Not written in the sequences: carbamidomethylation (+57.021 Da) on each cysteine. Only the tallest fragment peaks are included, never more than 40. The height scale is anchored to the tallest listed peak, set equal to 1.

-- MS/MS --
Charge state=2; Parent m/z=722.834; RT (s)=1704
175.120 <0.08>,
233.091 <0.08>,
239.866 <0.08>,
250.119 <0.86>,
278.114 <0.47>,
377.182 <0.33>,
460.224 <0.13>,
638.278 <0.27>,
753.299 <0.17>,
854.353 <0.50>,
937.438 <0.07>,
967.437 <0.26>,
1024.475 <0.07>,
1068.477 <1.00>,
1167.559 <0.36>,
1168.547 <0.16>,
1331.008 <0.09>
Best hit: NYVTITDSMMNR, 0.99
Chemical formula: C59H97N17O21S2
Monoisotopic mass: 1443.6486 Da
Intensity explained: 89%
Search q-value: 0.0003
Measured neutral mass: 1443.653 Da
Residues whose order the peaks leave open: N1-Y2, S8-N11
Ions assigned: 175.12 = y1, 250.12 = a2, 278.11 = b2, 377.18 = b3, 460.22 = b4-H2O, 638.28 = y5, 753.30 = y6, 854.35 = y7, 967.44 = y8, 1068.48 = y9, 1167.56 = y10

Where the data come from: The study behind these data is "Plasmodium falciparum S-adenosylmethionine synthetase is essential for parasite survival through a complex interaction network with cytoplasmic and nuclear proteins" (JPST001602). Proteins were proteolysed with trypsin. Fragmentation technique: HCD.